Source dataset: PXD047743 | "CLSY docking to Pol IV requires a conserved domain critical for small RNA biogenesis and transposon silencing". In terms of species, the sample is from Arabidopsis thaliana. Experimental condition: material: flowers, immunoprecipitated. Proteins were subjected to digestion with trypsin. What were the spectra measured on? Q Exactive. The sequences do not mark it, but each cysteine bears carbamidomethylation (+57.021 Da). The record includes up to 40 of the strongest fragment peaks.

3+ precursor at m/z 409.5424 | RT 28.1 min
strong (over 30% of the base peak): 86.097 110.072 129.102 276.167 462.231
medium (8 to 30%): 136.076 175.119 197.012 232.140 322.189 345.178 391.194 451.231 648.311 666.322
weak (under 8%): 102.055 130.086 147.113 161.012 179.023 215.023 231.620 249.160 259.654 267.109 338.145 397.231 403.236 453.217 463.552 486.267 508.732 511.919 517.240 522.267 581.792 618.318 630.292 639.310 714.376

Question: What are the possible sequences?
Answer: LAHEASGVADTR
Match confidence: near certain
Lower-ranked matches: none

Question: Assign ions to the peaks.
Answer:
86.097,Imm-L/I
102.055,Imm-E
110.072,Imm-H
175.119,y(1)+
231.620,y(4)++
267.109,int(HE)
276.167,y(2)+
322.189,b(3)+
338.145,int(AHE)
391.194,y(3)+
451.231,b(4)+
453.217,y(9)++
462.231,y(4)+
522.267,b(5)+
618.318,y(6)+
648.311,b(7)-H2O+
666.322,b(7)+

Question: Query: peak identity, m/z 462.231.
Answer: The peak at m/z 462.231 is y(4)+: the last 4 residues (ADTR), charge 1+.